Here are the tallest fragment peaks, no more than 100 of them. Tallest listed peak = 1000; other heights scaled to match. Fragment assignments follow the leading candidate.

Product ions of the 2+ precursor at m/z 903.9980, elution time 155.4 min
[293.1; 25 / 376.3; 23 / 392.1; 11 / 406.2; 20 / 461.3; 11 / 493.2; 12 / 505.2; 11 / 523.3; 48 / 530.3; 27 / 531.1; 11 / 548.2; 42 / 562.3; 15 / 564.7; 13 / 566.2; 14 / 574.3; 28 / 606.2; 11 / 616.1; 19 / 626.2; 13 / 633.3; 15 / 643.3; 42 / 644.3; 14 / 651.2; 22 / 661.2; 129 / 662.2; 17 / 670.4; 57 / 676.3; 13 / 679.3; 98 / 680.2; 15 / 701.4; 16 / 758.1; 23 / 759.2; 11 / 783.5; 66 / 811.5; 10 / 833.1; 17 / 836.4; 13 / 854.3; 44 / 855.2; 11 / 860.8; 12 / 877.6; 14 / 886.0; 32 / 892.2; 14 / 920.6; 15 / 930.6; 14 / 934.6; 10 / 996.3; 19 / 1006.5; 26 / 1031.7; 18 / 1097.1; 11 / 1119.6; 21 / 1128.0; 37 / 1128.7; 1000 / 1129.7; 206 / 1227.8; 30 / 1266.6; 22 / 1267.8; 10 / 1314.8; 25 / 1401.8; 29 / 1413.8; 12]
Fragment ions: y7 (1128.7) | y7 isotope (1129.7) | b6-H2O (661.2) | b6 (679.3) | y4 (783.5) | y3 (670.4) | y2 (523.3) | y8 (1227.8) | y10 (1401.8) | b9-H2O (1006.5) | y9 (1314.8) | b2 (293.1) | y11++ (758.1) | y1 (376.3) | b11-H2O (1266.6) | b10-H2O (1119.6) | b3 (406.2) | b6-H2O isotope (662.2) | b6 isotope (680.2) | b11-H2O isotope (1267.8)
Suggested sequence: YEISSVPTFLFFK(+229.16)
How sure: confident
Error: +0.4 ppm; Cleavages seen: 9 of 12; Protein's organism: Homo sapiens

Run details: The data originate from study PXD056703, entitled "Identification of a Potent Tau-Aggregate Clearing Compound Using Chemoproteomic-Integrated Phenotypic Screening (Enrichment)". The specimen is from Homo sapiens. Enzyme used for proteolysis: trypsin. Run on Orbitrap Fusion Lumos, fragmented with CID. Fragment masses are of low resolution, good to about 0.5 m/z.